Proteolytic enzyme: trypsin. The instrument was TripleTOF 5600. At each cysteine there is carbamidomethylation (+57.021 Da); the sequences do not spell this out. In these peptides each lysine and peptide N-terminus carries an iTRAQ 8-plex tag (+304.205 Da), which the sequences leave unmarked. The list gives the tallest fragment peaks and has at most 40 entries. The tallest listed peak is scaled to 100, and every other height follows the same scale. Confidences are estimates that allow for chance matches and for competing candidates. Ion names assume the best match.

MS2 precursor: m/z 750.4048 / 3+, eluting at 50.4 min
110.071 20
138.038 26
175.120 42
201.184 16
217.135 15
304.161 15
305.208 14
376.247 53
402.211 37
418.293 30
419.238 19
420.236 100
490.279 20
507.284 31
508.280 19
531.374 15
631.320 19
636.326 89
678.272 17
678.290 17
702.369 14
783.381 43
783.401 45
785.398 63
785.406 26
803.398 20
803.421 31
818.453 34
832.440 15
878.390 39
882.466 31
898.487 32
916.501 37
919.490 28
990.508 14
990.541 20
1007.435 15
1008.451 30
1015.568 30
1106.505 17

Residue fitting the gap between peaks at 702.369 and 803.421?
The gap equals 101.052 and corresponds to threonine (T), which has a residue mass of 101.048.

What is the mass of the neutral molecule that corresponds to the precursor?
Computed: 2248.193 Da. Method: (m/z − 1.00728) × 3.

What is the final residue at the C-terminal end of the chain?
Arginine, written R.

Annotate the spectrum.
175.120 -> y1; 402.211 -> y3-NH3; 419.238 -> y3; 420.236 -> b1; 490.279 -> y4; 702.369 -> b4; 785.406 -> b5-H2O; 803.421 -> b5; 818.453 -> y8; 898.487 -> b6-H2O; 916.501 -> b6; 919.490 -> y9; 990.541 -> y10; 1015.568 -> b7

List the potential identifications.
* DPNATIVMLATGTGIAPFR | 0.99
Likely co-fragmented peptide: AMEFVGTTVESLNMEER, 3+, precursor 749.69. Ions: 304.161 -> y2; 507.284 -> b2; 636.326 -> b3; 678.290 -> y5; 783.401 -> b4; 882.466 -> b5; 1106.505 -> y9